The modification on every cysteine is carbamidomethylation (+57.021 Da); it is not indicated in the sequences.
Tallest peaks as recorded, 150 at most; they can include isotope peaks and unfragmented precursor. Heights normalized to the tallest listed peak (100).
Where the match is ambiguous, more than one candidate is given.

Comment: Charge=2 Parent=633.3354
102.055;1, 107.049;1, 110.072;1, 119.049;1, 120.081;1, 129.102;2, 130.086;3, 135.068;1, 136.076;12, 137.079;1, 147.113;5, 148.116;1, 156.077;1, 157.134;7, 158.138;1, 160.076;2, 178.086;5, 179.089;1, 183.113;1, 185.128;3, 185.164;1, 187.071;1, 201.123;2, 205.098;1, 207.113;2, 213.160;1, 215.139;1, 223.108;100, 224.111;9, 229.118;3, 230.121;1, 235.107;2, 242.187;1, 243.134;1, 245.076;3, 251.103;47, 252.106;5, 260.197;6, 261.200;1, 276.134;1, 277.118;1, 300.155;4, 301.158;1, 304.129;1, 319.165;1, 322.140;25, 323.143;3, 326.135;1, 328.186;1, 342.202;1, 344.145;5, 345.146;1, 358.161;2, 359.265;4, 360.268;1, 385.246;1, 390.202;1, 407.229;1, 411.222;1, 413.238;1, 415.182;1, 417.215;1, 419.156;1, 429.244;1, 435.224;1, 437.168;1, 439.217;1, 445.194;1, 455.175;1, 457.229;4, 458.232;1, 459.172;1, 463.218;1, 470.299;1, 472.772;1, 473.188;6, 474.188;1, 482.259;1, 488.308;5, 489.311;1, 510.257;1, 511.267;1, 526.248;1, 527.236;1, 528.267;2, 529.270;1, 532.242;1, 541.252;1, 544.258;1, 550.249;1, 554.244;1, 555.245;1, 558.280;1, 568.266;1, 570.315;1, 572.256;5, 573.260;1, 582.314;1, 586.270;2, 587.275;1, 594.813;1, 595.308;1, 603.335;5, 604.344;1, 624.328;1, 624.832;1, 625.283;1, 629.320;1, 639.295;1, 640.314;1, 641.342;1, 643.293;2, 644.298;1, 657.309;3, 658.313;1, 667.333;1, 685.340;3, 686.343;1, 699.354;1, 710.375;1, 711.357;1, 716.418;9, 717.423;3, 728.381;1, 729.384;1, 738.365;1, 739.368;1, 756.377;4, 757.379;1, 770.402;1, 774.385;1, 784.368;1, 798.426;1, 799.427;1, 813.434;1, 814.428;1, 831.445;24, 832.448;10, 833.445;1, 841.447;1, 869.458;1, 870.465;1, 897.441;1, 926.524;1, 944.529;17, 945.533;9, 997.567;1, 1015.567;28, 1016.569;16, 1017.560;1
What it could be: {"SYALDLDEVIK": "near certain"}
Theoretical neutral mass: 1264.6551 Da | Precursor mass error: +0.9 ppm | Backbone bonds with an ion: 9 of 10 | Source protein: Aldehyde dehydrogenase X, mitochondrial (ALDH1B1, P30837) | Taxon: Homo sapiens | Order not shown by the fragments: S1-Y2
Peak assignments:
- 147.113: y1+
- 260.197: y2+
- 359.265: y3+
- 488.308: y4+
- 603.335: y5+
- 716.418: y6+
- 831.445: y7+
- 944.529: y8+
- 472.772: y8++
- 1015.567: y9+
- 251.103: b2+
- 322.140: b3+
- 435.224: b4+
- 550.249: b5+
- 129.102: y1-H2O+
- 130.086: y1-NH3+
- 242.187: y2-H2O+
- 470.299: y4-H2O+
- 813.434: y7-H2O+
- 926.524: y8-H2O+
- 304.129: b3-H2O+
- 417.215: b4-H2O+
- 532.242: b5-H2O+
- 223.108: a2+
- 407.229: a4+
- 624.328: precursor-H2O++
- 157.134: internal AL-CO
- 185.128: internal AL
- 185.164: internal VI-CO
- 201.123: internal LD-CO
- 207.113: internal YA-CO
- 213.160: internal VI
- 229.118: internal LD
- 235.107: internal YA
- 245.076: internal DE
- 300.155: internal ALD
- 342.202: internal LDL
- 344.145: internal DLD
- 358.161: internal LDE
- 413.238: internal ALDL
- 457.229: internal LDLD
- 463.218: internal YALD
- 473.188: internal DLDE
- 102.055: imm E
- 136.076: imm Y
- 137.079: imm Y isotope
- 148.116: y1+ isotope
- 158.138: internal AL-CO isotope
- 224.111: a2+ isotope
- 230.121: internal LD isotope
- 252.106: b2+ isotope
- 261.200: y2+ isotope
- 301.158: internal ALD isotope
- 323.143: b3+ isotope
- 345.146: internal DLD isotope
- 360.268: y3+ isotope
- 458.232: internal LDLD isotope
- 474.188: internal DLDE isotope
- 489.311: y4+ isotope
- 604.344: y5+ isotope
- 624.832: precursor-H2O++ isotope
- 717.423: y6+ isotope
- 832.448: y7+ isotope
- 833.445: y7+ 2nd isotope
- 945.533: y8+ isotope
- 1016.569: y9+ isotope

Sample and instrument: The origin of the sample is Homo sapiens. Experimental condition: method: Q Exactive, LC-MS/MS. Dissociation method: HCD.